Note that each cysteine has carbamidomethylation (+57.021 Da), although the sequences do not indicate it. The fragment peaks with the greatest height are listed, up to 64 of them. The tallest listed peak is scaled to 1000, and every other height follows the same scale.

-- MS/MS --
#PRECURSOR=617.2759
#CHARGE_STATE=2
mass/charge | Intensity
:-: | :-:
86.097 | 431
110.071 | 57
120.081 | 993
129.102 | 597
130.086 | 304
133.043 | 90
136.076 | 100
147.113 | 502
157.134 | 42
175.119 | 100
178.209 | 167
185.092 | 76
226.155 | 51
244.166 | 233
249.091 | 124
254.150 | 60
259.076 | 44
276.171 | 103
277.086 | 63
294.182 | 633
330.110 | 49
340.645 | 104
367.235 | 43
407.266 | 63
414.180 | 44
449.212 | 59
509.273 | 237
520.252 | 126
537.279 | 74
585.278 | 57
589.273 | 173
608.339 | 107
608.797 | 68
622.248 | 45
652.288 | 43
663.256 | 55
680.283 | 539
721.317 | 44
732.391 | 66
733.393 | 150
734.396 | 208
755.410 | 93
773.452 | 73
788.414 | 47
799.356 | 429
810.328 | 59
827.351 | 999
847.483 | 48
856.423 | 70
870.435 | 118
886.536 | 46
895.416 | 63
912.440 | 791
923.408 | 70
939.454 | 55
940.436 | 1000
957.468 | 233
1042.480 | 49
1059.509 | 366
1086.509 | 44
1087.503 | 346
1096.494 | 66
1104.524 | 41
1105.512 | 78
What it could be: {"M(+15.99)ESDFVSQFK": 0.99}
Modified residues: oxidation on M1 | Molecular formula: C54H80N12O19S | Cleavages seen: 8 of 9 | Neutral mass: 1232.537 Da
Ion assignments:
y1 +K 147.11
y2 +F 294.18
y4 +SQ 509.27
y5 +V 608.34
y6 +F 755.41
y7 +D 870.44
y8 +S 957.47
y9 +E 1086.51
b2 +M(+15.99)E 277.09
y1-H2O 129.10
y1-NH3 130.09
y2-H2O 276.17
y8-H2O 939.45
y8-NH3 940.44
b2-H2O 259.08
a2 249.09
prec-CH4SO^2+ 585.28
imm(F) 120.08

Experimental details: The sample material stems from Borreliella burgdorferi.